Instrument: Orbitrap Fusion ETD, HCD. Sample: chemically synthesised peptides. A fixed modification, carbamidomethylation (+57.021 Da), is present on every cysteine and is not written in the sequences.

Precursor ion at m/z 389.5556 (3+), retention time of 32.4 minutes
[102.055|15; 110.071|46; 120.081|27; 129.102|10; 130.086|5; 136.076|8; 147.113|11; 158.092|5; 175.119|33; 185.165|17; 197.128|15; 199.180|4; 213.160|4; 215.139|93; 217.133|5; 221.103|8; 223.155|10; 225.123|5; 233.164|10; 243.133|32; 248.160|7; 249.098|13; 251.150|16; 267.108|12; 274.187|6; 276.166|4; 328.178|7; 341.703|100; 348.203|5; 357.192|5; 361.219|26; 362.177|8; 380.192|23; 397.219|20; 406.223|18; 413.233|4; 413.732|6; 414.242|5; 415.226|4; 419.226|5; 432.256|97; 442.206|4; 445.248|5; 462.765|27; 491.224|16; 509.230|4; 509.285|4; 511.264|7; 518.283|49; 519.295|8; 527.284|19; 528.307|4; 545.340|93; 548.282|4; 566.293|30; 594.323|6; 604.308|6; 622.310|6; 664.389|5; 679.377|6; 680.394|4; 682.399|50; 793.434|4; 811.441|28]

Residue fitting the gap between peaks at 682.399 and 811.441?
The difference is 129.042, which corresponds to glutamate (E), residue mass 129.043.

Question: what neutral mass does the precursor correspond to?
1165.645 Da, which is the difference m/z − 1.00728 multiplied by 3.

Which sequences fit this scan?
LELEHLASVR - 99%

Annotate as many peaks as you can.
* 175.119 = y1
* 274.187 = y2
* 361.219 = y3
* 432.256 = y4
* 545.340 = y5
* 682.399 = y6
* 341.703 = y6(2+)
* 811.441 = y7
* 406.223 = y7(2+)
* 462.765 = y8(2+)
* 527.284 = y9(2+)
* 243.133 = b2
* 158.092 = y1-NH3
* 414.242 = y4-H2O
* 415.226 = y4-NH3
* 664.389 = y6-H2O
* 793.434 = y7-H2O
* 397.219 = y7-H2O(2+)
* 518.283 = y9-H2O(2+)
* 225.123 = b2-H2O
* 604.308 = b5-H2O
* 215.139 = a2
* 223.155 = internal HL-CO
* 249.098 = internal EH-H2O
* 251.150 = internal HL
* 267.108 = internal EH
* 362.177 = internal LEH-H2O
* 380.192 = internal LEH
* 509.230 = internal ELEH
* 102.055 = immonium E
* 110.071 = immonium H

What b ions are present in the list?
b2.

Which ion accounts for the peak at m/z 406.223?
m/z 406.223 = y7(2+); the last 7 residues (EHLASVR), charge 2+.

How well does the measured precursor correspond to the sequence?
Calc. m/z 389.5558, error -0.5 ppm.